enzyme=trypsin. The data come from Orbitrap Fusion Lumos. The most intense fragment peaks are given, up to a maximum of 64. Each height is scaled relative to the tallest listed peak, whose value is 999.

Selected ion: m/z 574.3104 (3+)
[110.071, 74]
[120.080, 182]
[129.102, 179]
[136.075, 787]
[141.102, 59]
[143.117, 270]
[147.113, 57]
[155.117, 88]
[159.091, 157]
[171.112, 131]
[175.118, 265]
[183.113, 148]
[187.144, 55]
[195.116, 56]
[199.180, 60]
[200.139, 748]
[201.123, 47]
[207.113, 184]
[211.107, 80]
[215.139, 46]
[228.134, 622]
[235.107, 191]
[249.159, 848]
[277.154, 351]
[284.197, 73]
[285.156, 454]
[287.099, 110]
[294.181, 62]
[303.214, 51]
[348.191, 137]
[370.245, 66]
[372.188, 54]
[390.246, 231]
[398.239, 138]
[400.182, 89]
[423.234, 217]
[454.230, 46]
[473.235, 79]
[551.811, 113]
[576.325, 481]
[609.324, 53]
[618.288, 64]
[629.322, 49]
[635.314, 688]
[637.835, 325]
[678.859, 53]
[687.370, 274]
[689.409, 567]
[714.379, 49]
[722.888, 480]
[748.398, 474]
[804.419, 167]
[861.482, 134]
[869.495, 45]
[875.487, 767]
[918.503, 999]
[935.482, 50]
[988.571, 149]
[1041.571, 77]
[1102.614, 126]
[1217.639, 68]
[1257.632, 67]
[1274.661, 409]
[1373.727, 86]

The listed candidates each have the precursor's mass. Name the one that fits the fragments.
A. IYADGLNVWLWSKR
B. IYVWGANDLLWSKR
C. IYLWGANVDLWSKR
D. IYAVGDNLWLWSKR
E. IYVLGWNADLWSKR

Pick D, IYAVGDNLWLWSKR. b and y ions matched in the spectrum: 12 for A, 10 for B, 8 for C, 19 for D and 9 for E.

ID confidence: 99%
Explained peaks: y1 +R = 175.118; y2 +K = 303.214; y3 +S = 390.246; y4 +W = 576.325; y5 +L = 689.409; y6 +W = 875.487; y7 +L = 988.571; y8 +N = 1102.614; y8^2+ = 551.811; y9 +D = 1217.639; y9^2+ = 609.324; y10 +G = 1274.661; y10^2+ = 637.835; y11 +V = 1373.727; y11^2+ = 687.370; y12^2+ +A = 722.888; y13^2+ +Y = 804.419; b2 +IY = 277.154; b3 +A = 348.191; y10-17 = 1257.632; y10-17^2+ = 629.322; y11-17^2+ = 678.859; y12-17^2+ = 714.379; a2 = 249.159; internal-AV-28 = 143.117; internal-AV = 171.112; internal-YA-28 = 207.113; internal-YA = 235.107; internal-GDN = 287.099; internal-GDNL = 400.182; immonium Y = 136.075; immonium W = 159.091
Probable second peptide in the scan: NLGIIPDTFR [z=2] - b2 = 228.134; b3 = 285.156; b4 = 398.239; y3 = 423.234; y5 = 635.314; y6 = 748.398; y7 = 861.482; y8 = 918.503